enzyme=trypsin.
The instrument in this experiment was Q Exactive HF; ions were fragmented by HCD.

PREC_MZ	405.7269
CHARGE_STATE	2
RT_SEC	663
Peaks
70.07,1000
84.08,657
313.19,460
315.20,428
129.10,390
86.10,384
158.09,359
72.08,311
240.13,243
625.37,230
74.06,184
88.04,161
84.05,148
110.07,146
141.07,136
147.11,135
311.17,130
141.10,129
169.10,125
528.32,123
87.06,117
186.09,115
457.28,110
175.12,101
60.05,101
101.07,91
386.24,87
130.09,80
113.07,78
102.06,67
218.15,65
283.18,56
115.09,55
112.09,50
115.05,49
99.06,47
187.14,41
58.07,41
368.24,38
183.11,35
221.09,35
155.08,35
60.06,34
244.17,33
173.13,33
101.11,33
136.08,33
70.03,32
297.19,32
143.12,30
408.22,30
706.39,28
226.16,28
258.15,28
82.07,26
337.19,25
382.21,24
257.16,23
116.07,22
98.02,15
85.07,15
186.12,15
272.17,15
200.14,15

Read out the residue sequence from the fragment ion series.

Precursor m/z = 405.7269, charge = 2+, neutral mass = 809.439 Da.

Reading from the C-terminal end, the y series starts at water plus a proton (19.018):
y1 147.11: +128.09 = K
y2 218.15: +71.04 = A
y3 315.20: +97.05 = P
y4 386.24: +71.04 = A
y5 457.28: +71.04 = A
y6 528.32: +71.04 = A
y7 625.37: +97.05 = P
Interval from the last y ion to the full peptide (MH+): 185.08 = tentatively A + N, or G + Q, order unknown

So far the sequence reads [gap 185.08]PAAAPAK, with masses in place of the unread parts.

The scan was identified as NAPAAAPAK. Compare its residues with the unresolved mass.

NA accounts for the 185.08 gap (calc. 185.080).
Whole peptide: calculated 809.440 Da, measured 809.439.

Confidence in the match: 0.99
Matched peaks:
* 147.11 = y1
* 218.15 = y2
* 315.20 = y3
* 386.24 = y4
* 457.28 = y5
* 528.32 = y6
* 625.37 = y7
* 313.19 = y7^2
* 186.09 = b2
* 129.10 = y1-H2O
* 130.09 = y1-NH3
* 200.14 = y2-H2O
* 297.19 = y3-H2O
* 87.06 = a1
* 158.09 = a2
* 141.10 = AP-CO internal
* 169.10 = AP internal
* 240.13 = APA internal
* 311.17 = APAA internal
* 408.22 = PAAAP internal
* 70.07 = P immonium
* 84.08 = K-NH3 immonium
* 101.11 = K immonium